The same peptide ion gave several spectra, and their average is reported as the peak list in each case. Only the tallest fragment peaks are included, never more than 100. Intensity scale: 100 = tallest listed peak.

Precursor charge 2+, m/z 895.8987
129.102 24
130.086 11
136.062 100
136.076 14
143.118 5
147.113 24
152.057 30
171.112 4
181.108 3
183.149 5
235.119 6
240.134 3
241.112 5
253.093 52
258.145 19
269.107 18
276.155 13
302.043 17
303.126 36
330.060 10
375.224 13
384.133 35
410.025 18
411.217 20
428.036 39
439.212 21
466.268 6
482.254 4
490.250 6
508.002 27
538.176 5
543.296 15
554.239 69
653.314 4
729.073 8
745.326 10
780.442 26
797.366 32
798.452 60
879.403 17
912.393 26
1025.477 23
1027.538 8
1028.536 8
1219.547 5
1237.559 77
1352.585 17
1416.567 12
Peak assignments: y1 +K (147.113), y2 +E (276.155), y3 +V (375.224), y4 +N[+0.9840] (490.250), y5 +Y (653.314), y7 +GS (797.366), y8 +N[+0.9840] (912.393), y9 +L (1025.477), y11 +PD (1237.559), y12 +D (1352.585), y13²⁺ +H (745.326), b2 +GI (171.112), b4 +MH (439.212), b5 +D (554.239), b8 +PDL (879.403), b13 (1416.567), y1-H2O (129.102), y1-NH3 (130.086), y2-H2O (258.145), y11-H2O (1219.547), a2 (143.118), a4 (411.217), int. MH-CO (241.112), int. HD (253.093), int. MH (269.107), int. MHD (384.133), Imm-Y (136.076)
Candidate: GIMHDPDLN[+0.9840]GSYN[+0.9840]VEK, probability 0.99
Modifications: deamidation on N9 and deamidation on N13 | Formula: C76H115N19O29S | Stretches of unproven order: G1-I2, P6-D7, G10-S11

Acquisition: The biological source of the sample is Escherichia coli. Fragmented using HCD.